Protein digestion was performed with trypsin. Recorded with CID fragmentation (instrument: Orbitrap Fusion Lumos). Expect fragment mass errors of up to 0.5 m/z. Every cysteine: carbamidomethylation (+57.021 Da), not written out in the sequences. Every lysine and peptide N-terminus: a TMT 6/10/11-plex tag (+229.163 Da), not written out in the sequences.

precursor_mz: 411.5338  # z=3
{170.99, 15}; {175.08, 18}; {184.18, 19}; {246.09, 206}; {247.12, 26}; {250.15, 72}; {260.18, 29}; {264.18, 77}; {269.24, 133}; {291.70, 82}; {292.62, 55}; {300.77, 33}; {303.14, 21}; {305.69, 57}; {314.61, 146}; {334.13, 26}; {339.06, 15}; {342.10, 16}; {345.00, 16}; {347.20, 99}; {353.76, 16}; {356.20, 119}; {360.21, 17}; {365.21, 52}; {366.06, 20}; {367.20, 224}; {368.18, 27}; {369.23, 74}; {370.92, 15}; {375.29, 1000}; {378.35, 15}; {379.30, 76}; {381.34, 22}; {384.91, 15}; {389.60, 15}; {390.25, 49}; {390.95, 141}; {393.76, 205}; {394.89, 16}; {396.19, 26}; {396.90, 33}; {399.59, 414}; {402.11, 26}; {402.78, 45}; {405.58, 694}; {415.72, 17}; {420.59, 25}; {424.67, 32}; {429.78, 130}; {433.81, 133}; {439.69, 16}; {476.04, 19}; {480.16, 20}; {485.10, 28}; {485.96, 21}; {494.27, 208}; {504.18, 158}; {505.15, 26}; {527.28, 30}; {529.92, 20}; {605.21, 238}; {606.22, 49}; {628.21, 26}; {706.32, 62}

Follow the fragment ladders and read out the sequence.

For precursor m/z 411.5338 and charge 3+: neutral mass 1231.580 Da.

y series, C-terminal residue first, counted from water plus a proton (19.018):
y2 246.09: +227.07 = possibly A + R, or L/I + N, or Q + V (order not shown)
y3 375.29: +129.20 = E
y4 504.18: +128.89 = E
y5 605.21: +101.03 = T
y6 706.32: +101.11 = T
How far from the last y ion to MH+? 526.27 = possibly C(+57.02) + H, after taking off the terminal +229.16 (order not shown)

b ions read from the N-terminal end; the starting point is a proton (1.007):
b1 367.20: +366.19 = H with the terminal +229.16
b2 527.28: +160.08 = C(+57.02)
b3 628.21: +100.93 = T

These singly charged ions give only part of the sequence: HCTTEE{227.07}.

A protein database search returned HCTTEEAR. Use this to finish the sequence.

227.07 Da is AR, whose residues add up to 227.138.
Whole peptide: calculated 1231.582 Da, measured 1231.580.

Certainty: 0.99
Peak assignments:
246.09  y2
303.14  y5²⁺
314.61  b3²⁺
356.20  b4-H2O²⁺
365.21  b4²⁺
367.20  b1
368.18  b1 13C
375.29  y3
405.58  prec-H2O³⁺
429.78  b5²⁺
433.81  y7²⁺
494.27  b6²⁺
504.18  y4
505.15  y4 13C
527.28  b2
605.21  y5
606.22  y5 13C
628.21  b3
706.32  y6